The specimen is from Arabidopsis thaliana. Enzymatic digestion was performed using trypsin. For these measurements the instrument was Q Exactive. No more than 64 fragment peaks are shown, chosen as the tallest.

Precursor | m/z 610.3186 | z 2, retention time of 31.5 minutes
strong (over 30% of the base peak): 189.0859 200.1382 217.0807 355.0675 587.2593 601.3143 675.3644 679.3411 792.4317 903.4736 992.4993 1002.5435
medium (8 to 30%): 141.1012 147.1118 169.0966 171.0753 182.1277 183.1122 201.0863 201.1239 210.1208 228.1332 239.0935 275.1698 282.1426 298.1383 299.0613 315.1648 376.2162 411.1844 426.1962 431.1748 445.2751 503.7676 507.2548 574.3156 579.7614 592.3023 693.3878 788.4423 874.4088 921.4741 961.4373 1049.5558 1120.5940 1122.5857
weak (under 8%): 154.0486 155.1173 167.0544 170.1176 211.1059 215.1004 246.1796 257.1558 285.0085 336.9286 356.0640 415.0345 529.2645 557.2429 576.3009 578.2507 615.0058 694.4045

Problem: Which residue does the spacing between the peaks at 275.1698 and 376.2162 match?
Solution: Delta = 101.0464; match: threonine (T) (residue mass 101.0477).

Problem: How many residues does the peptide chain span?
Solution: Length: 12 residues.

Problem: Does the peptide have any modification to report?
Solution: No reportable modification.

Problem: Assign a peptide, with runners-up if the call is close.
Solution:
1. QVAELATMTGAK | 95%

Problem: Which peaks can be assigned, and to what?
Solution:
147.11  y1
200.14  a2
201.12  y2-NH3
210.12  b2-H2O
211.11  b2-NH3
228.13  b2
275.17  y3
282.14  b3-NH3
376.22  y4
411.18  b4-NH3
507.25  y5
601.31  precursor-H2O 2+
679.34  y7
792.43  y8
921.47  y9
992.50  y10

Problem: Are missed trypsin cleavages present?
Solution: No.